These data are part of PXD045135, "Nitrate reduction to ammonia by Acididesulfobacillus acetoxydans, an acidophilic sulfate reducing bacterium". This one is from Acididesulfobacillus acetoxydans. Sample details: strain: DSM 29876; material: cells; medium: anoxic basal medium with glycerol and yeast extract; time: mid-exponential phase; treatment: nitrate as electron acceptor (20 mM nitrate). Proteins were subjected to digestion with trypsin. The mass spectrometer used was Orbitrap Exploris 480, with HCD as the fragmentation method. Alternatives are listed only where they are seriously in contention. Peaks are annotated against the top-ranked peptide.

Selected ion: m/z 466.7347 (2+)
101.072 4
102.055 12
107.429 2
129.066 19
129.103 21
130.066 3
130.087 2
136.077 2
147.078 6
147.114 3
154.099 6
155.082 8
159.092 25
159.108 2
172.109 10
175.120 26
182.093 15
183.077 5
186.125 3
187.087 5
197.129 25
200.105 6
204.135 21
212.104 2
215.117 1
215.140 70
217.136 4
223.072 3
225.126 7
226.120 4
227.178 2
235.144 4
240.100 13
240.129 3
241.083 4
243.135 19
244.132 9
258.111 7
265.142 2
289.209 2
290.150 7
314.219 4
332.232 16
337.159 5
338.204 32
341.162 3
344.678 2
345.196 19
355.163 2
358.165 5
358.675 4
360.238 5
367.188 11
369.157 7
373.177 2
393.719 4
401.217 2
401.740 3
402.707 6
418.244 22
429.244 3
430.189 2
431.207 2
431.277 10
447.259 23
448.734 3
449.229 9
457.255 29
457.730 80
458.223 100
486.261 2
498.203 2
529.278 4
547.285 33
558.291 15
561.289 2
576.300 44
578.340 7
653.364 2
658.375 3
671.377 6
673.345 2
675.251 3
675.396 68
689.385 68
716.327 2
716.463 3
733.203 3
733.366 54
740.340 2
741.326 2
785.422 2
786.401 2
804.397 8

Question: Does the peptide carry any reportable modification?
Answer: No, nothing to report.

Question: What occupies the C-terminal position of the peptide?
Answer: The residue is arginine (R).

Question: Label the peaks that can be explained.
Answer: [(175.120, "y1 +R"), (290.150, "y2 +D"), (418.244, "y3 +K"), (547.285, "y4 +E"), (733.366, "y5 +W"), (367.188, "y5^2"), (804.397, "y6 +A"), (402.707, "y6^2"), (200.105, "b2 +QA"), (401.217, "y3-NH3"), (529.278, "y4-H2O"), (265.142, "y4-H2O^2"), (358.675, "y5-NH3^2"), (786.401, "y6-H2O"), (182.093, "b2-H2O"), (183.077, "b2-NH3"), (369.157, "b3-NH3"), (498.203, "b4-NH3"), (740.340, "b6-H2O"), (741.326, "b6-NH3"), (101.072, "a1"), (172.109, "a2"), (457.730, "precursor-H2O^2"), (458.223, "precursor-NH3^2"), (355.163, "internal EKD-H2O"), (373.177, "internal EKD"), (102.055, "Imm-E"), (159.092, "Imm-W")]

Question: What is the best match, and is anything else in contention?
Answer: QAWEKDR
Probability: 99%
Probably co-isolated: EILEDKGK, 2+, precursor 466.26. Ions: y1 147.114, y2 204.135, b2 243.135, y3 332.232, y4 447.259, y5 576.300, y6 689.385